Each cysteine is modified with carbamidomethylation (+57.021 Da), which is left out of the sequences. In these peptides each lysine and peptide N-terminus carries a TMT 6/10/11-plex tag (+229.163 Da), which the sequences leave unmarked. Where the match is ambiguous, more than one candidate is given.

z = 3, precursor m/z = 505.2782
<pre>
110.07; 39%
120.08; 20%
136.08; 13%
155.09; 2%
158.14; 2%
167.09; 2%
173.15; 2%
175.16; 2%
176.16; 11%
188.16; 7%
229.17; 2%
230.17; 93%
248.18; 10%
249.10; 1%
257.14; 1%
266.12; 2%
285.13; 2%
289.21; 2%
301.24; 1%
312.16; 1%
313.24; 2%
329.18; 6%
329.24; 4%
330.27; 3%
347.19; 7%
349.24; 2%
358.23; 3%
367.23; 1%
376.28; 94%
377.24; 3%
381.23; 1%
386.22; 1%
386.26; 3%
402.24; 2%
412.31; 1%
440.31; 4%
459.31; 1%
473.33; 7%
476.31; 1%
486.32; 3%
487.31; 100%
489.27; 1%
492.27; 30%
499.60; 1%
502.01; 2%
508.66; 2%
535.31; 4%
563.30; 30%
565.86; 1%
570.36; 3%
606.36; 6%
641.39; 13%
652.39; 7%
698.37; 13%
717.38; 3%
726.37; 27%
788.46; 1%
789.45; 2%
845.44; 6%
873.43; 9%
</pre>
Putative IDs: {"FDAYFHQK": "99%"}
Mods: only the fixed ones
Elemental formula: C67[13C]8H106N14[15N]2O17
Theoretical neutral mass: 1512.8131 Da
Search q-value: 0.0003
From protein: Choline kinase alpha (CHKA, P35790)
Organism: Homo sapiens
Neutral mass: 1512.813 Da
Residues the ladder does not order: H6-Q7
Peak assignments: y1 = 376.28; y3 = 641.39; y4 = 788.46; b1 = 377.24; b2 = 492.27; b3 = 563.30; b4 = 726.37; b5 = 873.43; y2-H2O = 486.32; y2-NH3 = 487.31; y4-NH3²⁺ = 386.22; a1 = 349.24; a3 = 535.31; a4 = 698.37; a5 = 845.44; p-NH3³⁺ = 499.60; int FH-CO = 257.14; int HQ = 266.12; int FH = 285.13; imm(H) = 110.07; imm(F) = 120.08; imm(Y) = 136.08; intact tag = 230.17

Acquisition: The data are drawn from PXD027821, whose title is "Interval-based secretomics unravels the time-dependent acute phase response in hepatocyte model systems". The sample originates from Homo sapiens. The sample: material: secretome (cell culture supernatant). Peptides were generated by digestion with trypsin. Instrument of acquisition: Q Exactive.